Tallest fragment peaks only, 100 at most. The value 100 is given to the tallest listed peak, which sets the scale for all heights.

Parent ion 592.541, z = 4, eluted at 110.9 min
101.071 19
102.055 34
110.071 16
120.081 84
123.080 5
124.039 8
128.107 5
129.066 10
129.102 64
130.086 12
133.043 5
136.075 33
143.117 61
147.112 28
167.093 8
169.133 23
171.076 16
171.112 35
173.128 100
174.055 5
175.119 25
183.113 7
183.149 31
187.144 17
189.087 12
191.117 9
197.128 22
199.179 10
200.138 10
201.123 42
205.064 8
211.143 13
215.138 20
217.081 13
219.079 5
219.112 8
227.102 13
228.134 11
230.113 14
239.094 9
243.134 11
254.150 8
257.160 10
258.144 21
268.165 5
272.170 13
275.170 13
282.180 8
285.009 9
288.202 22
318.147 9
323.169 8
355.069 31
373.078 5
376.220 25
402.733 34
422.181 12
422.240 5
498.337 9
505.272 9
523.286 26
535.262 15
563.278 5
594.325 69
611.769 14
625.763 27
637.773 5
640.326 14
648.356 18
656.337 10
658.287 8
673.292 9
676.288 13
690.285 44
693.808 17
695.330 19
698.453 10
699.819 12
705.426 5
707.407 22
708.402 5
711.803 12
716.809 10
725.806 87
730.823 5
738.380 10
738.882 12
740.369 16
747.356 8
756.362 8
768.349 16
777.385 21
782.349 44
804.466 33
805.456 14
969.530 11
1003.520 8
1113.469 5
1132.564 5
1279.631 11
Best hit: KGETFSC[+57.0215]M[+15.9949]VGHEALPLAFTQK
Confidence: confident
PTMs: carbamidomethylation on C7 and oxidation on M8
Chemical formula: C104H163N27O32S2
Share of listed intensity explained: 41%
Bond coverage: 12 of 20
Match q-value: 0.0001
Observed mass: 2366.135 Da
Residues the ladder does not order: K1-F5, S6-G10
Fragment assignments: imm Q at 101.07 | imm E at 102.06 | imm H at 110.07 | imm F at 120.08 | y_1-H2O at 129.10 | y_1-NH3 at 130.09 | imm C(cam) at 133.04 | y_1 at 147.11 | y_2-H2O at 257.16 | y_2-NH3 at 258.14 | y_2 at 275.17 | int ALP at 282.18 | y_3 at 376.22 | y_7 2+ at 402.73 | y_4-H2O at 505.27 | y_4 at 523.29 | b_5 at 563.28 | y_5 at 594.33 | b_11 2+ at 625.76 | b_12 2+ at 690.29 | y_6 at 707.41 | b_13-H2O 2+ at 716.81 | b_13 2+ at 725.81 | b_14 2+ at 782.35 | y_7 at 804.47 | b_10 at 1113.47

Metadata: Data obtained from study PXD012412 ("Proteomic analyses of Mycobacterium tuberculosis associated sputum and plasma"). The study's record names Mycobacterium tuberculosis and Homo sapiens. The sample: extract: FASP tryptic digest. The protease used was trypsin. Run on Q Exactive, fragmented with HCD.